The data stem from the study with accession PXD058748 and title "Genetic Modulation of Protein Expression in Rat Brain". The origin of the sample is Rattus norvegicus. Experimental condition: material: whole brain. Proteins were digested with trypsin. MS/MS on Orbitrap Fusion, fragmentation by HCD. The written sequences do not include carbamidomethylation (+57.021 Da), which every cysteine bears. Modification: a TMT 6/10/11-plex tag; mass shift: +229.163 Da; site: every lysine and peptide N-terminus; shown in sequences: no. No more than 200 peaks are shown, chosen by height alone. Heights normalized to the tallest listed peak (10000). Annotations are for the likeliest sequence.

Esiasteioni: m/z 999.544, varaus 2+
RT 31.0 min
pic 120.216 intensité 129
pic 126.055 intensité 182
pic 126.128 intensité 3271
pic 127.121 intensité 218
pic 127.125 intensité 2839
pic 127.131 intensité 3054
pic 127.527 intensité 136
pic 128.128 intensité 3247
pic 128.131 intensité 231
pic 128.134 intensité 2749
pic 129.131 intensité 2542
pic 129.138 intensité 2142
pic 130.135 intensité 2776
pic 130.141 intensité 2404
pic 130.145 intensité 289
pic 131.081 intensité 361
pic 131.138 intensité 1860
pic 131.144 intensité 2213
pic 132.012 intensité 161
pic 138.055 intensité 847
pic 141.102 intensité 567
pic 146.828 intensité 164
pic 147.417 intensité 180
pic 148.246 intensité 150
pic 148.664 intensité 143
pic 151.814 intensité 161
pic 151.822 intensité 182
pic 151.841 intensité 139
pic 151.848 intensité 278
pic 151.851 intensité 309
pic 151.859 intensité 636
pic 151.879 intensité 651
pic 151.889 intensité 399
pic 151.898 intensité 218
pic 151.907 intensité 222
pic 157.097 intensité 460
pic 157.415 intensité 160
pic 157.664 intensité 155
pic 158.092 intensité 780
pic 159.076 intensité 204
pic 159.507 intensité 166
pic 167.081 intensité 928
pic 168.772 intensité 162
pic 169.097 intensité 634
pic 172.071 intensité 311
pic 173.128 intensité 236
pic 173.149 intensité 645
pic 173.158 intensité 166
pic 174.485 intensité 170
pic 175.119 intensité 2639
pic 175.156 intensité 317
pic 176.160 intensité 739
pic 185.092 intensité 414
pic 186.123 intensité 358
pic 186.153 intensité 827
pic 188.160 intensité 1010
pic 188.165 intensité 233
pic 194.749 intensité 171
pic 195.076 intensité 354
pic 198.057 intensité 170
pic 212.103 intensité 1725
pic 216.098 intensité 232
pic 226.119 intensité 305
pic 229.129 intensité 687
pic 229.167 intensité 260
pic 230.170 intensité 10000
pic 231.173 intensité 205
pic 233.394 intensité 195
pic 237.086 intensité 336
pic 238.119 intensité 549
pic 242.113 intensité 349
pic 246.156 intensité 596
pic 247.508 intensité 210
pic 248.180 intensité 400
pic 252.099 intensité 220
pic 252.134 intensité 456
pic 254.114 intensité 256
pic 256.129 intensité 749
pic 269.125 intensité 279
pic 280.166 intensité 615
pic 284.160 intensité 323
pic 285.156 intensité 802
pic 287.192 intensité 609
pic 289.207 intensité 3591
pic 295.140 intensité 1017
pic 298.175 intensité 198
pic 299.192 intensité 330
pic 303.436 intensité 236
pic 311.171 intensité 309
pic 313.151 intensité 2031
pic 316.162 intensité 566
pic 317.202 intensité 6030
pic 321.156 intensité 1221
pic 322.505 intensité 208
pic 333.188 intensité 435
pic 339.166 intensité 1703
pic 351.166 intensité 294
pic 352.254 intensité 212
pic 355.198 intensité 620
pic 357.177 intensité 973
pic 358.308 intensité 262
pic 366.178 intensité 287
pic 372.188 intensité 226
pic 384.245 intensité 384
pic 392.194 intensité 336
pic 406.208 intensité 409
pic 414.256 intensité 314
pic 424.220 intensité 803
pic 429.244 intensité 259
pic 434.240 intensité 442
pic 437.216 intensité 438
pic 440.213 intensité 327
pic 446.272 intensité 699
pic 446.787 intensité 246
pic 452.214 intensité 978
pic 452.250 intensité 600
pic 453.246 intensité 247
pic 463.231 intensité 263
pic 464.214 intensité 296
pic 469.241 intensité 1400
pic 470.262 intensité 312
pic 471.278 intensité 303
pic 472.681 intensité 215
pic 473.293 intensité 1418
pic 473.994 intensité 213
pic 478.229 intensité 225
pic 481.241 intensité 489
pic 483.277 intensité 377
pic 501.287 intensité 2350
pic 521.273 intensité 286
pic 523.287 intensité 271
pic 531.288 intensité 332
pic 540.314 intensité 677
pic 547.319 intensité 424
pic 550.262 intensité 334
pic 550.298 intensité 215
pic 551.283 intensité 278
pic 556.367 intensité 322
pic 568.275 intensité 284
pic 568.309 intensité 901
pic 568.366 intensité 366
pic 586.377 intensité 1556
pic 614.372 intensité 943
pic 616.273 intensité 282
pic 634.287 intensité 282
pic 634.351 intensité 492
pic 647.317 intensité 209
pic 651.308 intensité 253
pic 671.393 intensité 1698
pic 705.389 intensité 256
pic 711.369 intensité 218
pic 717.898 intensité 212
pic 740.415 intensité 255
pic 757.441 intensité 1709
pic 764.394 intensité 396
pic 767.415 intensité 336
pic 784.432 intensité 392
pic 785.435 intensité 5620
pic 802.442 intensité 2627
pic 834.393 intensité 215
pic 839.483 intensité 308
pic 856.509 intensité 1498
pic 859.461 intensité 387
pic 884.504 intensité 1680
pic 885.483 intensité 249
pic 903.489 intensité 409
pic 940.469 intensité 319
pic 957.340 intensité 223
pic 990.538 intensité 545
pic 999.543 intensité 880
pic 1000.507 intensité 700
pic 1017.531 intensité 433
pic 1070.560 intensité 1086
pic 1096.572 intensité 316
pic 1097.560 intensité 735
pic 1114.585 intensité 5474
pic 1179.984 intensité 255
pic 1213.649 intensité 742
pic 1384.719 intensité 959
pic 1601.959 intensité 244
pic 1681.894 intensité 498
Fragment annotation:
175.12  y1
246.16  y2
333.19  y3
446.27  y4
547.32  y5
634.35  y6
705.39  y7
802.44  y8
903.49  y9
452.25  y9++
1017.53  y10
1114.59  y11
1213.65  y12
1384.72  y14
1681.89  y17
317.20  b1
414.26  b2
501.29  b3
614.37  b4
671.39  b5
785.44  b6
884.50  b7
158.09  y1-NH3
229.13  y2-NH3
316.16  y3-NH3
429.24  y4-NH3
784.43  y8-H2O
885.48  y9-H2O
1096.57  y11-H2O
1097.56  y11-NH3
483.28  b3-H2O
289.21  a1
473.29  a3
586.38  a4
757.44  a6
856.51  a7
990.54  p-H2O++
999.54  p++
131.08  AS-CO internal
141.10  PA-CO internal
157.10  PS-CO internal
159.08  AS internal
167.08  PS-H2O internal
169.10  PA internal
172.07  GN internal
185.09  PS internal
212.10  PN internal
216.10  NT internal
238.12  PAS-H2O internal
256.13  PAS internal
280.17  PSL-H2O internal
285.16  LGN internal
295.14  PNT-H2O internal
298.18  PSL internal
311.17  NVP internal
313.15  PNT internal
355.20  PSLG internal
357.18  TPAS internal
372.19  SLGN internal
469.24  PSLGN internal
470.26  PASTI internal
481.24  PNTPA internal
568.28  PNTPAS internal
568.31  PSLGNV internal
230.17  cleaved tag
126.13  reporter
127.12  reporter
127.13  reporter
127.13  reporter
128.13  reporter
128.13  reporter
128.13  reporter
129.13  reporter
129.14  reporter
130.14  reporter
130.14  reporter
130.15  reporter
131.14  reporter
131.14  reporter
231.17  cleaved tag isotope
Best candidate: SPSLGNVPNTPASTISAR (0.99)
Formula: C82[13C]4H145N24[15N]O29; Calculated mass: 1997.0745 Da; Matched intensity: 75%; Bond coverage: 17 of 17; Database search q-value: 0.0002; Residues whose order the peaks leave open: none